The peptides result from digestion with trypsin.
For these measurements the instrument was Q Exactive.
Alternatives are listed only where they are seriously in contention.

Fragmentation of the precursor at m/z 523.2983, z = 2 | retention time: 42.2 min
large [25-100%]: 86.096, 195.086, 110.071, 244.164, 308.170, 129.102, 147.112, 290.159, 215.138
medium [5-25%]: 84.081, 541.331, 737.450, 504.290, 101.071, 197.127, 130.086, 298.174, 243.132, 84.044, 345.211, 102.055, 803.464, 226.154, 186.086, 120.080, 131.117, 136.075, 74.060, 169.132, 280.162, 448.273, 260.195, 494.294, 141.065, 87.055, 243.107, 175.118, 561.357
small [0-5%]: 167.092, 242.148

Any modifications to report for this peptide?
No modification to report.

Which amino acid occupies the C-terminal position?
Lysine (K)

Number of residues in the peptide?
Length: 9 residues.

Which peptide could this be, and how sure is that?
LENQLSTLK (confidence 99%)

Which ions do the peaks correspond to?
147.112 -> y1; 260.195 -> y2; 448.273 -> y4; 561.357 -> y5; 345.211 -> y6++; 803.464 -> y7; 243.132 -> b2; 129.102 -> y1-H2O; 130.086 -> y1-NH3; 215.138 -> a2; 74.060 -> imm(T); 84.044 -> imm(E-H2O); 84.081 -> imm(K-NH3); 86.096 -> imm(L/I); 87.055 -> imm(N); 101.071 -> imm(Q); 102.055 -> imm(E)
Probably mixed in: HGIPVPVTPK [z=2] - 195.086 -> b2; 244.164 -> y2; 308.170 -> b3; 504.290 -> b5; 541.331 -> y5; 737.450 -> y7